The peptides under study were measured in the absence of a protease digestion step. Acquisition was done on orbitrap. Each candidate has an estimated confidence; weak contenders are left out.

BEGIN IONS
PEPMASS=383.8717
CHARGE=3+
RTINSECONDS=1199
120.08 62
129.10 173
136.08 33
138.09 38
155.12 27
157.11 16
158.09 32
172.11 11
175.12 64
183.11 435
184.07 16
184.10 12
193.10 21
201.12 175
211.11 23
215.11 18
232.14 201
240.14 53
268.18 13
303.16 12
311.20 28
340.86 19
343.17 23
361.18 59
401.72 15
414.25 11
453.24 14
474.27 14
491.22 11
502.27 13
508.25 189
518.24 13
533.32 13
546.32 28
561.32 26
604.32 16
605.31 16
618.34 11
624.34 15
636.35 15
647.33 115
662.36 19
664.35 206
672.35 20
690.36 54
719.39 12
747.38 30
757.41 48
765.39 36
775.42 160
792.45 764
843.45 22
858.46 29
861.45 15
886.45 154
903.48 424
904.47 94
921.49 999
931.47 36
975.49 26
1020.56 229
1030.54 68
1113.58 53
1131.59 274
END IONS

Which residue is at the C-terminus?
Arginine, R.

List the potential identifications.
1) EVEKRFEGR (0.99)

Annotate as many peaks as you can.
921.49 y7, 792.45 y6, 903.48 y7-H2O, 1020.56 y8, 664.35 y5, 232.14 y2, 508.25 y4, 201.12 a2, 775.42 y6-NH3, 647.33 y5-NH3, 904.47 y7-NH3, 175.12 y1, 120.08 immonium F, 361.18 y3, 158.09 y1-NH3, 561.32 int. EKRF, 975.49 b8, 211.11 b2-H2O, 343.17 y3-H2O, 340.86 y8 3+, 215.11 y2-NH3, 157.11 y1-H2O, 624.34 b5-H2O, 502.27 y8-NH3 2+, 491.22 y4-NH3, 414.25 int. EKR